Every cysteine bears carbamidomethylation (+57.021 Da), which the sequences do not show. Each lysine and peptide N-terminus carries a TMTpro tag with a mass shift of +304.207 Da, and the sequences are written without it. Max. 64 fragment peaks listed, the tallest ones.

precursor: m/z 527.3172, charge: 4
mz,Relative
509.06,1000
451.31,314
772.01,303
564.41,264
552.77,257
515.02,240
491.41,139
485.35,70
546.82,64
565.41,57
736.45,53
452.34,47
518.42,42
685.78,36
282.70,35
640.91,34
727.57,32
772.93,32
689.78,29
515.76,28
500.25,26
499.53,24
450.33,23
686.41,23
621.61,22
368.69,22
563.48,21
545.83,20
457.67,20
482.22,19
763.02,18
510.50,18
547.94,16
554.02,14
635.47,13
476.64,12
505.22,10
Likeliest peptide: KPEMFETAIK (secure)
Intensity explained: 31%
Source protein: General transcription factor II-I (GTF2I, P78347)
Protein positions: 807-816
Peak annotations: y_2^2+ at 282.70 | y_1 at 451.31 | y_1 isotope at 452.34 | y_2 at 564.41 | y_2 isotope at 565.41 | b_5^2+ at 621.61 | b_8^2+ at 772.01

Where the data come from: The origin of the sample is Homo sapiens. Sample conditions: material: retina (macular punch inferior to fovea); mixed in multiplex: post-mortem interval 12 h and 18 h, 7 donors; fraction: high pH fraction 32% acetonitrile. Protease used: trypsin. Fragmentation: CID; instrument: Orbitrap Eclipse. Expect fragment mass errors of up to 0.5 m/z.